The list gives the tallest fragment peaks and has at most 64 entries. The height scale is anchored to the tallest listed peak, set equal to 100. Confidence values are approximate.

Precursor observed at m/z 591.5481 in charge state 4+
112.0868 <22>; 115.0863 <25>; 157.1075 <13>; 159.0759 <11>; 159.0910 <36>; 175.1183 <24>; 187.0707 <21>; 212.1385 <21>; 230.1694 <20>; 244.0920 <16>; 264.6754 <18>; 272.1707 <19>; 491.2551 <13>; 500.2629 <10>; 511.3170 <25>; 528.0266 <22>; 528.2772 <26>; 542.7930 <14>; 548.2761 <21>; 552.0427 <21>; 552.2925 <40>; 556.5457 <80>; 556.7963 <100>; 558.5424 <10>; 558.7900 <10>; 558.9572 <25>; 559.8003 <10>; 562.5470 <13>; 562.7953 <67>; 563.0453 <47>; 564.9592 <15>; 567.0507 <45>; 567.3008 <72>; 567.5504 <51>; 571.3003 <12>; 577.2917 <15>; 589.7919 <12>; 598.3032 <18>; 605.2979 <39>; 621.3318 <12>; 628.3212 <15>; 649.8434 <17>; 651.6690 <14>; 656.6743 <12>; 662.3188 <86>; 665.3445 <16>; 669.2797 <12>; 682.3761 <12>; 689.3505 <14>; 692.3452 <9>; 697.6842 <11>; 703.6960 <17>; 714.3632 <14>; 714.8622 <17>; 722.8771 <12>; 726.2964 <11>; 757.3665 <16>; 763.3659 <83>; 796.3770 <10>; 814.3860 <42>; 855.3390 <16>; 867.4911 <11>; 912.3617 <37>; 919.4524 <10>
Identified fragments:
112.09 immonium R-NH3
157.11 y_1-H2O
159.09 immonium W
175.12 y_1
230.17 intact tag
264.68 b_3++
272.17 y_2
511.32 b_3-NH3
567.05 precursor-H3PO4++++
567.30 precursor-H3PO4++++ isotope
567.55 precursor-H3PO4++++ 2nd isotope
598.30 y_13-H3PO4++
621.33 b_11++
649.84 b_12++
682.38 y_7-H3PO4
714.36 b_13++
714.86 b_13++ isotope
867.49 b_7-NH3
Putative IDs:
- [TMT6plex]-AARPTSAWGGGGERS[Phospho]GGARPR, probability 90%
Modifications: a TMT 6/10/11-plex tag on the N-terminus and phosphorylation on S15
Chemical formula: C92[13C]4H157N35[15N]O32P
Share of listed intensity explained: 28%
Cleavages seen: 6 of 20
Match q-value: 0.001
From protein: Ion transport domain-containing protein (CHLRE_10g434600v5, A0A2K3DA34)
Precursor neutral mass: 2362.163 Da

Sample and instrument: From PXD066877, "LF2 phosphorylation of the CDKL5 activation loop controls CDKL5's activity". The sample originates from Chlamydomonas reinhardtii. The sample: method: TMT 6-plex, Q Exactive Plus. The digesting enzyme was trypsin. Dissociation method: HCD.